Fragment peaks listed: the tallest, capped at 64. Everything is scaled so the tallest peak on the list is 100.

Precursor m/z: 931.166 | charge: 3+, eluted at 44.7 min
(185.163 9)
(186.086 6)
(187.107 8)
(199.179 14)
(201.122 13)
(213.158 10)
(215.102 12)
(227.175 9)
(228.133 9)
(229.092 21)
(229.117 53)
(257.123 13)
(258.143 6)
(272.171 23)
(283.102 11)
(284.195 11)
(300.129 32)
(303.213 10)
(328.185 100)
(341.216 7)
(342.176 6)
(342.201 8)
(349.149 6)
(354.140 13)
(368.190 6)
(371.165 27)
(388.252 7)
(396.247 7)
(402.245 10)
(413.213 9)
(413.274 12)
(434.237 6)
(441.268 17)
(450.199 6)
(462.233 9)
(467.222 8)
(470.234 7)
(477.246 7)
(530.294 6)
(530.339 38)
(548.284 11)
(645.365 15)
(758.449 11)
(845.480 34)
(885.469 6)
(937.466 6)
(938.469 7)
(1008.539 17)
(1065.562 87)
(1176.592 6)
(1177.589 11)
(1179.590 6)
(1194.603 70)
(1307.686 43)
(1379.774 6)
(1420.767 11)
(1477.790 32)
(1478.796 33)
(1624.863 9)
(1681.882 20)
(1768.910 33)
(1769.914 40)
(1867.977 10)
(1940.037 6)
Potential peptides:
- IDVLINNAAVSGFGLLEGYSIDQVRK (confidence 99%)
Modified residues: none | Formula: C125H203N33O39 | Calculated monoisotopic mass: 2790.4916 Da | Bond coverage: 18 of 25 | Organism: Flavobacterium johnsoniae
Explained peaks:
(185.163 9) "int. VL-28"
(186.086 6) "int. NA"
(187.107 8) "int. VS"
(199.179 14) "int. LI-28"
(201.122 13) "a_2"
(213.158 10) "int. VL"
(215.102 12) "int. DV"
(227.175 9) "int. LI"
(228.133 9) "int. IN"
(229.092 21) "int. NN"
(229.117 53) "b_2"
(257.123 13) "int. NAA"
(258.143 6) "int. AVS"
(272.171 23) "n/a"
(283.102 11) "n/a"
(284.195 11) "int. GLL"
(300.129 32) "int. NNA"
(303.213 10) "y_2"
(328.185 100) "b_3"
(341.216 7) "int. LIN"
(342.176 6) "int. INN"
(342.201 8) "n/a"
(349.149 6) "int. SGFG"
(354.140 13) "n/a"
(368.190 6) "n/a"
(371.165 27) "int. NNAA"
(388.252 7) "n/a"
(396.247 7) "n/a"
(402.245 10) "n/a"
(413.213 9) "int. INNA"
(413.274 12) "a_4"
(434.237 6) "n/a"
(441.268 17) "b_4"
(450.199 6) "n/a"
(462.233 9) "n/a"
(467.222 8) "n/a"
(470.234 7) "n/a"
(477.246 7) "n/a"
(530.294 6) "n/a"
(530.339 38) "y_4"
(548.284 11) "n/a"
(645.365 15) "y_5"
(758.449 11) "y_6"
(845.480 34) "y_7"
(885.469 6) "n/a"
(937.466 6) "n/a"
(938.469 7) "n/a"
(1008.539 17) "y_8"
(1065.562 87) "y_9"
(1176.592 6) "y_10-18"
(1177.589 11) "y_10-17"
(1179.590 6) "n/a"
(1194.603 70) "y_10"
(1307.686 43) "y_11"
(1379.774 6) "n/a"
(1420.767 11) "y_12"
(1477.790 32) "y_13"
(1478.796 33) "y_13 13C"
(1624.863 9) "y_14"
(1681.882 20) "y_15"
(1768.910 33) "y_16"
(1769.914 40) "y_16 13C"
(1867.977 10) "y_17"
(1940.037 6) "n/a"

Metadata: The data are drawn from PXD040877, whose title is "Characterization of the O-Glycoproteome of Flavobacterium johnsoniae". Sample organism: Flavobacterium johnsoniae UW101. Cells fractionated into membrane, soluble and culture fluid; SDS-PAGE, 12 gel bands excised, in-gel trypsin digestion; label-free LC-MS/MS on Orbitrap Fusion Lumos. Recorded for this sample: strain: UW101; material: soluble fraction; extract: SDS-PAGE gel bands, trypsin digest. The digest was prepared with trypsin. MS instrument: Orbitrap Fusion Lumos.